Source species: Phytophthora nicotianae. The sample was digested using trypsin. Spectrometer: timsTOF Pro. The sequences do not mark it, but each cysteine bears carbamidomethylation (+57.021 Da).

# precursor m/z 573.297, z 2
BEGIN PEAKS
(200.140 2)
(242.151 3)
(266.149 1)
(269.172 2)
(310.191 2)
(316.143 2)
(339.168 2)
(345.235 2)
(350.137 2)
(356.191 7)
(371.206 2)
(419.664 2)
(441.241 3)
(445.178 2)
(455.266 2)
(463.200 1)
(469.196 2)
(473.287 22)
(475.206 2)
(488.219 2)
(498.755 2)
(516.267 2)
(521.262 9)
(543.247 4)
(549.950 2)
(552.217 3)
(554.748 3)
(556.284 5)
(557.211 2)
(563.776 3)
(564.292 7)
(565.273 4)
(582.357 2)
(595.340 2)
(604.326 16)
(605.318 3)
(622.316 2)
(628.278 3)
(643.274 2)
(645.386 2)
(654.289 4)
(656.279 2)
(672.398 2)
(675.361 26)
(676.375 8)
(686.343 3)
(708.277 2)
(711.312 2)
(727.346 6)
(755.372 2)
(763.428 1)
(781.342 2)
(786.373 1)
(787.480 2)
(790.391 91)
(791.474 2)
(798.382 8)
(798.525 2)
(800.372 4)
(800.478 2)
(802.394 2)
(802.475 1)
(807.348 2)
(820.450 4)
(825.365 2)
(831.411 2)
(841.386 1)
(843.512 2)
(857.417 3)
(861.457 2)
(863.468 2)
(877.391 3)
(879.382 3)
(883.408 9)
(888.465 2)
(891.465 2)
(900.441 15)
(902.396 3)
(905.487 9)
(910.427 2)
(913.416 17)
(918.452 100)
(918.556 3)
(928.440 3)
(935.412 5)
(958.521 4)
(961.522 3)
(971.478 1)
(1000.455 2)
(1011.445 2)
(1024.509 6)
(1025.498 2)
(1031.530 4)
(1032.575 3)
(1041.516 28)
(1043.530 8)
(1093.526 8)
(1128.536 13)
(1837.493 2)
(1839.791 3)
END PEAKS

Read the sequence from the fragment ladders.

Given a precursor m/z of 573.297 and a charge of 2+, the neutral mass equals 1144.579 Da.

y series read C-terminus first; origin at water plus a proton (19.018):
y 473.287: +454.269 = a stretch of undetermined residues
y 604.326: +131.039 = M
y 675.361: +71.035 = A
y 790.391: +115.030 = D
y 918.452: +128.061 = Q
y 1031.530: +113.078 = L/I
Taking the last y ion from MH+ leaves 114.06 = N

b ions, from the N-terminus, starting at a proton (1.007):
b 356.191: +355.184 = a stretch of undetermined residues
b 900.441: +544.250 = a stretch of undetermined residues
b 971.478: +71.037 = A
Last b ion to whole peptide (MH+, less water): 156.10 = R

From b 900.441, y 473.287 and the neutral mass: 227.13 = a gap (could be A + R, or L/I + N, or Q + V, in either order)

Putting the steps together: NLQDAM(227.13 Da)AR. This is not a full sequence. L is written for L/I.

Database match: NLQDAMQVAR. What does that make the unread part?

227.13: QV, 227.127 by calculation
Peptide mass: 1144.566 Da (calculated).

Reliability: very likely, 90%
Fragment matches: 200.140 -> a2 | 242.151 -> int LQ | 339.168 -> b3-NH3 | 356.191 -> b3 | 473.287 -> y4 | 516.267 -> y9++ | 564.292 -> p-H2O++ | 604.326 -> y5 | 656.279 -> b6-NH3 | 675.361 -> y6 | 790.391 -> y7 | 883.408 -> b8-NH3 | 900.441 -> b8 | 918.452 -> y8 | 971.478 -> b9 | 1031.530 -> y9